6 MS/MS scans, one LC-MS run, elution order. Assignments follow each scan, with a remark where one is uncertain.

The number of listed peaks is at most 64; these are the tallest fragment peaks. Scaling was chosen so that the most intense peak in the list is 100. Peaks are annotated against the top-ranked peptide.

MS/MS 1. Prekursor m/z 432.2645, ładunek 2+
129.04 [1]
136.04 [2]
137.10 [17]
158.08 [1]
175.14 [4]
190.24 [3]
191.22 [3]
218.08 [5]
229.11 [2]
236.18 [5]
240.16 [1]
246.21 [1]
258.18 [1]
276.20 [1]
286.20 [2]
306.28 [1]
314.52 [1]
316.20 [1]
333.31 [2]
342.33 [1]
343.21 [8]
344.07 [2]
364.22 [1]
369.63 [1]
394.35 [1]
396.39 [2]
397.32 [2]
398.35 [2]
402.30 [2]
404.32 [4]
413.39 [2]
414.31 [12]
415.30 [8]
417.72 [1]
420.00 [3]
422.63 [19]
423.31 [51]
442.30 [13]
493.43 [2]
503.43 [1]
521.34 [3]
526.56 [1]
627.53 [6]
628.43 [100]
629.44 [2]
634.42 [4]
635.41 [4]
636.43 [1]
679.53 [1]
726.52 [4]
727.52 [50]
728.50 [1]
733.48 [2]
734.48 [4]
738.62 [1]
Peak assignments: 628.43: y5; 423.31: precursor-H2O^2; 727.52: y6; 442.30: y4; 343.21: y3; 218.08: b2-H2O; 236.18: b2; 404.32: b3-H2O; 521.34: b4; 629.44: y5 13C; 728.50: y6 13C
Suggested sequence: K(+8)VWVSAR(+10) (99%)
Modifications: a heavy SILAC label on K1 and a heavy SILAC label on R7 | Elemental formula: C27[13C]12H64N6[15N]6O9 | Source protein: Large ribosomal subunit protein bL28 (rpmB, A6QGC4) | Order taken from the database: S5-R7

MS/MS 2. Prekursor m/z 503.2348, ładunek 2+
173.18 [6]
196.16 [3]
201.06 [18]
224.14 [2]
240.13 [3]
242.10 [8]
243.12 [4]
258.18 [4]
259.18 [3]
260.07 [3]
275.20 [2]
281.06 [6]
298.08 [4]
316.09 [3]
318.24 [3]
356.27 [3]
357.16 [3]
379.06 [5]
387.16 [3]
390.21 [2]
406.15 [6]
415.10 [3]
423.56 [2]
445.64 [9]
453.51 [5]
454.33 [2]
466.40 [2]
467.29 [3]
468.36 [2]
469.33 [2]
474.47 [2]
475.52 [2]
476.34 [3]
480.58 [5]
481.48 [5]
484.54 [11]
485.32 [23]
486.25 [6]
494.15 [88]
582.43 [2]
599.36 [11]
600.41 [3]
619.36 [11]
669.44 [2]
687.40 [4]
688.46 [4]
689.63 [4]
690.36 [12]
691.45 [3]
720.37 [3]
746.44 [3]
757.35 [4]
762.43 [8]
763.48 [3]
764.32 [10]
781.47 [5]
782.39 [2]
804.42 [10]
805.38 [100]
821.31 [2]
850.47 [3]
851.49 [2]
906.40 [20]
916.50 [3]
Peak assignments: 805.38: y7; 494.15: precursor-H2O^2; 906.40: y8; 201.06: b2; 690.36: y6; 619.36: y5; 764.32: b7; 242.10: y2; 173.18: a2; 298.08: b3-H2O; 387.16: b4; 316.09: b3; 357.16: y3; 691.45: y6 13C; 224.14: y2-H2O
Suggested sequence: VTDADFDSK(+8) (99%)
Modifications: a heavy SILAC label on K9 | Elemental formula: C36[13C]6H64N8[15N]2O18 | Order taken from the database: D5-F6, S8-K9

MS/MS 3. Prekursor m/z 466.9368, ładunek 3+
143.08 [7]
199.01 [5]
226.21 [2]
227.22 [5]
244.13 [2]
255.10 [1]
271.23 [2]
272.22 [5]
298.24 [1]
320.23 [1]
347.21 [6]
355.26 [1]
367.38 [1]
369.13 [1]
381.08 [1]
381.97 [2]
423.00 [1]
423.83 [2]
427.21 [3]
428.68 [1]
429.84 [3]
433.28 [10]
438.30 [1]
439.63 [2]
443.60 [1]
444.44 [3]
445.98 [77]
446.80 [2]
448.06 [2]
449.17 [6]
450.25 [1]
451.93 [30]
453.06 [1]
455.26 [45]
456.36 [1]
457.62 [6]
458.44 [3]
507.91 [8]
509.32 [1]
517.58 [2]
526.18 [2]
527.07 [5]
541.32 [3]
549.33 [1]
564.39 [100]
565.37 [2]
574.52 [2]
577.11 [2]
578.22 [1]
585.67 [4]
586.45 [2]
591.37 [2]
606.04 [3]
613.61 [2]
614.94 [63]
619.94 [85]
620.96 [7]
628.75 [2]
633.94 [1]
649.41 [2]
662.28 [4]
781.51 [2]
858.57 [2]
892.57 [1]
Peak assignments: 564.39: y10^2; 614.94: y11^2; 507.91: y9^2; 143.08: a1; 347.21: y3; 272.22: b2; 527.07: b9^2; 662.28: y6; 429.84: y8^2; 541.32: b4; 244.13: a2
Suggested sequence: (cam)-LTLRPVAEDLSK (85%)
Modifications: carbamidomethylation on the N-terminus | Elemental formula: C61H107N17O20 | Source protein: Phosphoglycerate kinase (pgk, A6QF82) | Order taken from the database: P5-V6, A7-D9, L10-K12

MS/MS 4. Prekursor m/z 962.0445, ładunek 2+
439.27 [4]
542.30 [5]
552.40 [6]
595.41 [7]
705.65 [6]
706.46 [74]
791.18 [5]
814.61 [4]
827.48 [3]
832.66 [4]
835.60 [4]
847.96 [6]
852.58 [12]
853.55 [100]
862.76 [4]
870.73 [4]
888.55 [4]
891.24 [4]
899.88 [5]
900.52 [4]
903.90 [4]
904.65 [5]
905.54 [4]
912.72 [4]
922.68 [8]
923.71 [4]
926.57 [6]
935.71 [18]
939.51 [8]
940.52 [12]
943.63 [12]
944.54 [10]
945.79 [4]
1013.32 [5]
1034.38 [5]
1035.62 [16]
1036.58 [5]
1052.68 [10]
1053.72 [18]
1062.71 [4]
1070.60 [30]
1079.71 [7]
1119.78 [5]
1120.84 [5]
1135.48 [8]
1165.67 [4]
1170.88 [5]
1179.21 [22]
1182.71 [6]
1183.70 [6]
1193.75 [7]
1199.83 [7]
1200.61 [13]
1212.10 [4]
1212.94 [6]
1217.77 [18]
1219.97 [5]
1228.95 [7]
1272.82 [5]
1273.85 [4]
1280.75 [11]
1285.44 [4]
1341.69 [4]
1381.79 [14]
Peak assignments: 853.55: y7; 706.46: y6; 1070.60: b10; 1217.77: b11; 1053.72: b10-NH3; 1381.79: y12; 1200.61: b11-NH3; 940.52: b9-NH3; 1280.75: y11; 1052.68: b10-H2O; 939.51: b9-H2O; 1079.71: y9; 1193.75: y10; 542.30: b5; 1062.71: y9-NH3; 835.60: y7-H2O; 827.48: b8-NH3
Suggested sequence: SLNNLTSNLIFPNQVLK(+8) (90%)
Modifications: a heavy SILAC label on K17 | Elemental formula: C80[13C]6H143N21[15N]2O26 | Order taken from the database: S1-L5, P12-K17

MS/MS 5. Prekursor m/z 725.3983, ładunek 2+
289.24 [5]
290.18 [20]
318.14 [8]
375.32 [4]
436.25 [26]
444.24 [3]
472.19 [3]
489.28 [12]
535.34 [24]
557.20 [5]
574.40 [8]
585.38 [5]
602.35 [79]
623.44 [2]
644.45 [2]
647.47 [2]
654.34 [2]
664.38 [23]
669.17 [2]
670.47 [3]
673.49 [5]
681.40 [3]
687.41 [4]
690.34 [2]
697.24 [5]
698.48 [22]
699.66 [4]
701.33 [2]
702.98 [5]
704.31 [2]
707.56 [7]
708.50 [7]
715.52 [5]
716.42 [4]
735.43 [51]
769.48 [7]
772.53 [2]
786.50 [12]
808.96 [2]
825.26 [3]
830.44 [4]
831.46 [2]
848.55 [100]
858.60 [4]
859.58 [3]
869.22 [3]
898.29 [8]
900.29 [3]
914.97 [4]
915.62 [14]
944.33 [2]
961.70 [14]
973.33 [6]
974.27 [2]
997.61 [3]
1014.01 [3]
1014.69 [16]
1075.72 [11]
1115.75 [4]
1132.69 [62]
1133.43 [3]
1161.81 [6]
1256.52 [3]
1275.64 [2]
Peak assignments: 848.55: y7; 602.35: b5; 1132.69: y10; 735.43: y6; 436.25: y3; 535.34: y4; 664.38: y5; 698.48: b6-NH3; 290.18: a2; 1014.69: b9; 961.70: y8; 915.62: b8; 489.28: b4; 786.50: b7; 1075.72: y9; 318.14: b2; 574.40: a5; 769.48: b7-NH3; 1161.81: b10; 715.52: b6; 585.38: b5-NH3; 289.24: y2; 375.32: b3; 830.44: y7-H2O; 699.66: b6-NH3 13C; 997.61: b9-NH3; 472.19: b4-NH3; 623.44: y11^2; 1275.64: b11; 647.47: y5-NH3
Suggested sequence: (cam)-FLGNIIAEVFNR (80%)

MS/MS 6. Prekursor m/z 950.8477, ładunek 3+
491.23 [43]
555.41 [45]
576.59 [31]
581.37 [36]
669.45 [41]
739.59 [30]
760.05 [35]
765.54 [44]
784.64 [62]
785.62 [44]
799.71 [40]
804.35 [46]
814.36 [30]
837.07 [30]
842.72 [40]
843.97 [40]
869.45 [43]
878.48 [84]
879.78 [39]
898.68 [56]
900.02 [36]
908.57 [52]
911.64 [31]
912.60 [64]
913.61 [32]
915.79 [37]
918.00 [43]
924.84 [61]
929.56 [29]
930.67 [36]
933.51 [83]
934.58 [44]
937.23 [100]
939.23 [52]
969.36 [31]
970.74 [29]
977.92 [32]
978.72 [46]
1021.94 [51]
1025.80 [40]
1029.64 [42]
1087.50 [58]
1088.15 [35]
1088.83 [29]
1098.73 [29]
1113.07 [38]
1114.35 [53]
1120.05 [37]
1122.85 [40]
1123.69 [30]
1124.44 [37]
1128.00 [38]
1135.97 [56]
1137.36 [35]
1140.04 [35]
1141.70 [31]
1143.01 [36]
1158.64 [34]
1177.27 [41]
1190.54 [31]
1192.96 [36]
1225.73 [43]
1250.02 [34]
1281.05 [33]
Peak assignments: 912.60: y8; 784.64: y7; 1135.97: y20^2; 555.41: y5; 1225.73: y11; 669.45: y6; 581.37: b5; 1250.02: y22^2; 929.56: y16^2; 1088.83: b10-H2O
Suggested sequence: (+26)-LNVDIDSLPLQDLYSIIQDNPGLLR (40%)

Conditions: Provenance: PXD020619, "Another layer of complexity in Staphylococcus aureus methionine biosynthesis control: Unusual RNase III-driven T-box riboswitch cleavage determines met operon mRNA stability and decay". The sample under study is from Staphylococcus aureus subsp. aureus str. Newman. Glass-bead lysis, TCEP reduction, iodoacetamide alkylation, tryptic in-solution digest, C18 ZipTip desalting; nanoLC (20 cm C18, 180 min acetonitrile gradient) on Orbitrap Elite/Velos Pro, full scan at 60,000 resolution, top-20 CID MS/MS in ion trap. Proteins were digested with trypsin. Ion dissociation was performed by CID. Expect fragment mass errors of up to 0.5 m/z.